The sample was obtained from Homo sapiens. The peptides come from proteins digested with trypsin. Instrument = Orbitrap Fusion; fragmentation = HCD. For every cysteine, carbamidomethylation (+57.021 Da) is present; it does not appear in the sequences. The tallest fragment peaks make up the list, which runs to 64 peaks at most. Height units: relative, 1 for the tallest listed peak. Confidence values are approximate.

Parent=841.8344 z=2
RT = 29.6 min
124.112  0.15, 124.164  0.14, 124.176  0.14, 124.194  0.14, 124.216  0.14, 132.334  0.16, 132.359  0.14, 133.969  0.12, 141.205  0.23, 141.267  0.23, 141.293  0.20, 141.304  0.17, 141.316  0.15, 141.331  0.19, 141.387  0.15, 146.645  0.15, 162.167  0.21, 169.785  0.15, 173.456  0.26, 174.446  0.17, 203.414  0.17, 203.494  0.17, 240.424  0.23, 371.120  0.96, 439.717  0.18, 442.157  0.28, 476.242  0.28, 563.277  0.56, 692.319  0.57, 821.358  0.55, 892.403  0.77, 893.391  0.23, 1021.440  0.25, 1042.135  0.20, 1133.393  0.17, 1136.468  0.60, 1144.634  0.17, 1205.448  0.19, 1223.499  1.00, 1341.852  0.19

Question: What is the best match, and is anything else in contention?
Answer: ESDGASDEAEESGSQGK
Est. probability: 99%

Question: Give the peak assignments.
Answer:
476.242 → y5
563.277 → y6
692.319 → y7
821.358 → y8
892.403 → y9
1021.440 → y10
1136.468 → y11
1223.499 → y12
371.120 → b4-H2O
442.157 → b5-H2O

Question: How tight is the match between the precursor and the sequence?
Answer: Calculation gives m/z 841.8348, hence an error of -0.5 ppm.

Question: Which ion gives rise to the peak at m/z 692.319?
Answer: Identity of m/z 692.319: y7 - the last 7 residues (ESGSQGK), charge 1+.